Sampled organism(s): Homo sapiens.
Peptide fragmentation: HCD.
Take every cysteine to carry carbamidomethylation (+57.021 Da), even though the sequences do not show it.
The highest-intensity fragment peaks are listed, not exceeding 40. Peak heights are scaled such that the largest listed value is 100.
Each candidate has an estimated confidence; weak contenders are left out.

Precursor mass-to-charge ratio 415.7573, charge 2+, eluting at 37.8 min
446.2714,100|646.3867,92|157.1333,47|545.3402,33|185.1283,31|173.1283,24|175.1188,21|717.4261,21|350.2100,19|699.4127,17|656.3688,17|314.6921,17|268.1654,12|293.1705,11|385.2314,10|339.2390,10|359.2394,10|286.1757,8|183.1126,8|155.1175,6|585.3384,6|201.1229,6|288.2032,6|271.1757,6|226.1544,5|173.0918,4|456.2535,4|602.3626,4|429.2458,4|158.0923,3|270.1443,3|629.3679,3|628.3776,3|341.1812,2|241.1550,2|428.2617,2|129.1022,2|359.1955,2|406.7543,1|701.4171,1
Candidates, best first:
1. LATVSALR - almost certain
Molecular formula: C36H67N11O11 | Calculated mass: 829.5022 Da | Taxon: Homo sapiens | Precursor neutral mass: 829.500 Da | Order taken from the database: none
Fragment annotation: [(157.1333, "a2"), (158.0923, "y1-17"), (173.0918, "AT internal"), (173.1283, "TV-28 internal"), (175.1188, "y1"), (183.1126, "TV-18 internal"), (185.1283, "b2"), (201.1229, "TV internal"), (268.1654, "b3-18"), (271.1757, "y2-17"), (286.1757, "b3"), (288.2032, "y2"), (314.6921, "y6-18(2+)"), (350.2100, "y7-18(2+)"), (359.2394, "y3"), (406.7543, "prec-18(2+)"), (428.2617, "y4-18"), (429.2458, "y4-17"), (446.2714, "y4"), (545.3402, "y5"), (628.3776, "y6-18"), (646.3867, "y6"), (699.4127, "y7-18"), (717.4261, "y7")]